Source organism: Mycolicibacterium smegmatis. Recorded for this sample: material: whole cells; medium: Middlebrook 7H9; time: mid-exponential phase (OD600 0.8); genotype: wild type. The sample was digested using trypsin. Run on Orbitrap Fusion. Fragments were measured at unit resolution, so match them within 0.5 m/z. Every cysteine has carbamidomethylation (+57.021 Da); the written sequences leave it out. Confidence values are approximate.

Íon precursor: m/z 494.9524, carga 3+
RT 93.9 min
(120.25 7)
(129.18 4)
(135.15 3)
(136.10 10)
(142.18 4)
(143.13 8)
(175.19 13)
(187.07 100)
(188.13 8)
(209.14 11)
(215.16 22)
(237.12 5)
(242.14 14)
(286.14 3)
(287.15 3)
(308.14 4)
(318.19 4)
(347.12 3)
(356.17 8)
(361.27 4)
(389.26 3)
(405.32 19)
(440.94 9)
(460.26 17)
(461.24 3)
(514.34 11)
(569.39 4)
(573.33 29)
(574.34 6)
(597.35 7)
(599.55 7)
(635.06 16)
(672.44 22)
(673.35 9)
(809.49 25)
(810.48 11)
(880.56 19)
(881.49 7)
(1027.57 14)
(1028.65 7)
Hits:
- TLAGIFAHVLGVER | 99%
Mods: none | Formula: C68H111N19O18 | Theoretical neutral mass: 1481.8354 Da | Matched intensity: 78% | Cleavages seen: 9 of 13
Fragment assignments:
(120.25 7) Imm-F
(129.18 4) unassigned
(135.15 3) unassigned
(136.10 10) unassigned
(142.18 4) unassigned
(143.13 8) unassigned
(175.19 13) y1
(187.07 100) a2
(188.13 8) unassigned
(209.14 11) unassigned
(215.16 22) b2
(237.12 5) unassigned
(242.14 14) unassigned
(286.14 3) unassigned
(287.15 3) unassigned
(308.14 4) unassigned
(318.19 4) unassigned
(347.12 3) unassigned
(356.17 8) unassigned
(361.27 4) unassigned
(389.26 3) unassigned
(405.32 19) y7(2+)
(440.94 9) y8(2+)
(460.26 17) y4
(461.24 3) y4 M+1
(514.34 11) y9(2+)
(569.39 4) unassigned
(573.33 29) y5
(574.34 6) y5 M+1
(597.35 7) unassigned
(599.55 7) y11(2+)
(635.06 16) y12(2+)
(672.44 22) y6
(673.35 9) y6 M+1
(809.49 25) y7
(810.48 11) y7 M+1
(880.56 19) y8
(881.49 7) y8 M+1
(1027.57 14) y9
(1028.65 7) y9 M+1